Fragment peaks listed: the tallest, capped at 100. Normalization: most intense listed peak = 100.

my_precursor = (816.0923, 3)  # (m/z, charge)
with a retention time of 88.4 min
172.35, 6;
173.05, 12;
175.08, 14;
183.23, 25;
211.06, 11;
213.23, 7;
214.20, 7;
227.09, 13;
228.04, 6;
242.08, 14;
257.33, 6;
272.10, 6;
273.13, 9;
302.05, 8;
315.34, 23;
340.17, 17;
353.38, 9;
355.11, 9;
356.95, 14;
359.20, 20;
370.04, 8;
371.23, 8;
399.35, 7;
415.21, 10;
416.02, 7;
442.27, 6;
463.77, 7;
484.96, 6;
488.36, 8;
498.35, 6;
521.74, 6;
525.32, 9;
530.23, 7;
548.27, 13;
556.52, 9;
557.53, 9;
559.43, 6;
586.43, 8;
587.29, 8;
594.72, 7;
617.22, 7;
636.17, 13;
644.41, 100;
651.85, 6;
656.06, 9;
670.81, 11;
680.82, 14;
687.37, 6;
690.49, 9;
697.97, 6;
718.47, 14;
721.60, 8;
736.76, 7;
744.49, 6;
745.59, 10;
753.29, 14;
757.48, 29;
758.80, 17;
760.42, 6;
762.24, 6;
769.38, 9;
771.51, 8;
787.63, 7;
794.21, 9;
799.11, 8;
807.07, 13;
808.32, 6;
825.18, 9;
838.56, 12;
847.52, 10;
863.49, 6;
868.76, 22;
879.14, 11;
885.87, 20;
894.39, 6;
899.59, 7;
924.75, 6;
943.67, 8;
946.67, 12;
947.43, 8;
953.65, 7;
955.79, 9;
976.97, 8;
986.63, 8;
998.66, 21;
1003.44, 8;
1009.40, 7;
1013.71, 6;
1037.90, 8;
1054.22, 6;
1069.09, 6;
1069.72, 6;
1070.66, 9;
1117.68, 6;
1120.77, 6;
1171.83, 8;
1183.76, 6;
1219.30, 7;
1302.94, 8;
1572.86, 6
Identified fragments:
m/z 175.08: y1+ +R
m/z 359.20: y3+ +AI
m/z 488.36: y4+ +E
m/z 587.29: y5+ +V
m/z 644.41: y6+ +G
m/z 757.48: y7+ +L
m/z 998.66: y9+ +IQ
m/z 1069.72: y10+ +A
m/z 946.67: y19++
m/z 1003.44: y20++ +L
m/z 242.08: b3+ +GSP
m/z 355.11: b4+ +I
m/z 442.27: b5+ +S
Call: GSPISLSTAC[Carbamidomethyl]SSGATAIQLGVEAIR (confident, 99%)
Modified residues: carbamidomethylation on C10
Elemental formula: C102H176N30O37S
Calculated monoisotopic mass: 2445.2533 Da
Intensity explained: 25%
Bonds covered: 12 of 24
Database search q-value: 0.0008
Observed mass: 2445.255 Da
Order not fixed by the main ion series: G1-P3, S7-T15, I17-Q18, A23-I24

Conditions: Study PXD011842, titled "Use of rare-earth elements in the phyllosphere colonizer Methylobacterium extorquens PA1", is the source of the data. The sample originates from Methylorubrum extorquens PA1. Peptides were generated by digestion with trypsin. Instrument used: Orbitrap Fusion. Fragmentation used: HCD. The fragment scans are low resolution (about ±0.5 m/z).